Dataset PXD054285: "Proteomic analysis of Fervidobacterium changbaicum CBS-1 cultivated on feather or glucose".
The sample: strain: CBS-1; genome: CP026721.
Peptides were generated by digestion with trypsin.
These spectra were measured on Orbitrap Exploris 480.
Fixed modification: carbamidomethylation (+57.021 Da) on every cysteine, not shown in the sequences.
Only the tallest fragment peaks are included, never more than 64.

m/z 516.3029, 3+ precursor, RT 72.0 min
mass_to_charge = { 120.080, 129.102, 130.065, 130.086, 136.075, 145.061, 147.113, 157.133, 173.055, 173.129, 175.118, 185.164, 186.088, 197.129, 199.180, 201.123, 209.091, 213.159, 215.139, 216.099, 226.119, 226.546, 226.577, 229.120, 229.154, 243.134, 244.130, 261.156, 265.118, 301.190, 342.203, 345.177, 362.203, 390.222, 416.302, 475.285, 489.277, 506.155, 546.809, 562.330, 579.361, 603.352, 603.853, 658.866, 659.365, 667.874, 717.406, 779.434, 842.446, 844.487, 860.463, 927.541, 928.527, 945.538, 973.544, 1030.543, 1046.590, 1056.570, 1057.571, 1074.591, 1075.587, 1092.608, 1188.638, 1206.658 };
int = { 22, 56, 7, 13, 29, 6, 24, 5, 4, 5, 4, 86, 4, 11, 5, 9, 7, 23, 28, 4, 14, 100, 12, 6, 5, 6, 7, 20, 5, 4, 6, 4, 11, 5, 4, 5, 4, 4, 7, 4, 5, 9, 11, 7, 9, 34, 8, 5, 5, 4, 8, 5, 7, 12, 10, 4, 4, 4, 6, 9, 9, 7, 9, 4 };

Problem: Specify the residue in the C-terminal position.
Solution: K, lysine.

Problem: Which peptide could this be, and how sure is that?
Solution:
  LVELFNRLSITNK - 99%

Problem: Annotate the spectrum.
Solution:
mz,ion
147.113,y1+ +K
261.156,y2+ +N
362.203,y3+ +T
475.285,y4+ +I
945.538,y8+
1092.608,y9+ +F
546.809,y9++
603.352,y10++ +L
667.874,y11++ +E
717.406,y12++ +V
213.159,b2+ +LV
342.203,b3+ +E
129.102,y1-H2O+
130.086,y1-NH3+
244.130,y2-NH3+
345.177,y3-NH3+
927.541,y8-H2O+
928.527,y8-NH3+
1074.591,y9-H2O+
1075.587,y9-NH3+
658.866,y11-H2O++
659.365,y11-NH3++
185.164,a2+
173.129,LS-CO internal
197.129,IT-H2O internal
201.123,LS internal
215.139,IT internal
216.099,TN internal
229.120,VE internal
243.134,EL internal
120.080,Imm-F
603.853,y10++ 13C

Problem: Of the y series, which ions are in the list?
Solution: y1, y2, y3, y4, y8, y9, y10, y11 and y12.

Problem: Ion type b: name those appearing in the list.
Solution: b2 and b3.

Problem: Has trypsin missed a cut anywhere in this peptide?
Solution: 1 (after R7).

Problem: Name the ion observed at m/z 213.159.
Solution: m/z 213.159 is identified as b2+, representing the first 2 residues (LV), charge 1+.